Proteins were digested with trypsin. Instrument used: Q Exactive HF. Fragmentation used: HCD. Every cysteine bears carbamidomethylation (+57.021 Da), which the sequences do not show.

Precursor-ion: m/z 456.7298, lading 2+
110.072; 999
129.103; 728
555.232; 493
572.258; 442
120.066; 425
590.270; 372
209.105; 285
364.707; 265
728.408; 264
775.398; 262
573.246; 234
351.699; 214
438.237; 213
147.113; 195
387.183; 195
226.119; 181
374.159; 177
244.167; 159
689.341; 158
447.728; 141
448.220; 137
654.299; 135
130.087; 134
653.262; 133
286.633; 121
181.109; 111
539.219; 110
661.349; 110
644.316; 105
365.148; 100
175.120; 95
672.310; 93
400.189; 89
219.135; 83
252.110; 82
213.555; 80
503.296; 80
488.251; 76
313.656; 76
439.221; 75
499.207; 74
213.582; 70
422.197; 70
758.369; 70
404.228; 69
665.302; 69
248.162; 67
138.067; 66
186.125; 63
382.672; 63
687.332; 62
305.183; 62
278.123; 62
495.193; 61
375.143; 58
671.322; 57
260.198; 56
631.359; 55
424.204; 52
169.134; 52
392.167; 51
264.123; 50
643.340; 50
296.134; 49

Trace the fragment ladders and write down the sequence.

The precursor has m/z 456.7298 and charge 2+, which gives a neutral mass of 911.445 Da.

We read the y series from the C-terminus, starting from water plus a proton (19.018):
y1 147.113: +128.095 = K
y2 248.162: +101.049 = T
y3 305.183: +57.021 = G
y? 661.349: +356.166 = a stretch of undetermined residues
y? 775.398: +114.049 = N
From the last y ion to the whole peptide (MH+): 137.05 = H

b series, N-terminal residue first, counted from a proton (1.007):
b2 252.110: +251.103 = a gap that could be H + N
b4 495.193: +243.083 = a gap that could be D + Q, or E + N, or G + W
b6 665.302: +170.109 = a gap that could be A + V, or G + L/I
The last b ion falls 229.14 short of MH+ minus water, which corresponds to a gap that could be K + T

b 495.193 plus y 305.183 differs from the neutral mass plus two protons by 113.08 = L/I

Combined: HN[gap 243.083]LGTK. These steps give only the mass of each gap. L = Leu or Ile.

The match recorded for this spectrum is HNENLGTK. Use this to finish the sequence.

Gap 243.083 -> EN (243.086)
Its calculated mass is 911.446 Da, and the precursor gives 911.445.

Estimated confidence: 0.99
Explained peaks:
110.072  imm. H
129.103  y(1)-H2O
130.087  y(1)-NH3
147.113  y(1)
248.162  y(2)
252.110  b(2)
296.134  b(5)-NH3++
305.183  y(3)
447.728  p-H2O++
448.220  p-NH3++
495.193  b(4)
590.270  b(5)-H2O
643.340  y(6)-H2O
661.349  y(6)
665.302  b(6)
758.369  y(7)-NH3
775.398  y(7)